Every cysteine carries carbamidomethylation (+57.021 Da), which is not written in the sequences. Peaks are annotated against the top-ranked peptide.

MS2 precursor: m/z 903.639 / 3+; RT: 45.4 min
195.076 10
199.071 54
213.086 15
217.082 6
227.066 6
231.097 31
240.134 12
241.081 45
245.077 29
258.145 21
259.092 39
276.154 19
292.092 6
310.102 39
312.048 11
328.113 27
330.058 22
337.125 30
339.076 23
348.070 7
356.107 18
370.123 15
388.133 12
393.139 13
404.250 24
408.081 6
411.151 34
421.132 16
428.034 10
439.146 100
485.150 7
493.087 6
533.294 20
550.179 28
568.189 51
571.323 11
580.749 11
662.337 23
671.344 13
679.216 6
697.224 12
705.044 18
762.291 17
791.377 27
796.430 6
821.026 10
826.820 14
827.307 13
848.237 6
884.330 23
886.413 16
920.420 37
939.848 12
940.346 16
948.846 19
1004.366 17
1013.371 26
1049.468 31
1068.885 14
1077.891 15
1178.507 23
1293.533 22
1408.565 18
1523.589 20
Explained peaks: 217.082 internal ED-CO, 227.066 internal ED-H2O, 231.097 a(2), 241.081 b(2)-H2O, 245.077 internal ED, 258.145 y(2)-H2O, 259.092 b(2), 276.154 y(2), 328.113 b(3)-H3PO4, 370.123 internal EEE-H2O, 388.133 internal EEE, 404.250 y(3), 408.081 b(3)-H2O, 533.294 y(4), 580.749 y(9)-H2O++, 662.337 y(5), 762.291 y(12)++, 791.377 y(6), 826.820 y(13)++, 884.330 y(14)++, 920.420 y(7), 939.848 y(15)-H2O++, 940.346 y(15)-NH3++, 948.846 y(15)++, 1004.366 y(16)-H2O++, 1013.371 y(16)++, 1049.468 y(8), 1068.885 y(17)-H2O++, 1077.891 y(17)++, 1178.507 y(9), 1293.533 y(10), 1408.565 y(11), 1523.589 y(12)
Proposed sequence: EES(+79.97)EEEEDEDDDEEEEEEKEK
ID confidence: almost certain, 99%
Matched intensity: 52%; Cleavages seen: 17 of 20; Measured neutral mass: 2707.895 Da; Order taken from the database: S3-E4, E20-K21

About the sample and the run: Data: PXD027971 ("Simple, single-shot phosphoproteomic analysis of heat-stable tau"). Species in the dataset: Macaca mulatta and Rattus norvegicus. Experimental condition: material: dorsolateral prefrontal cortex; time: 15.5 years of age; age group: young; extract: heat-stable fraction, TiO2 phosphopeptide enrichment. enzyme=trypsin. The experiment used Q Exactive as its mass spectrometer.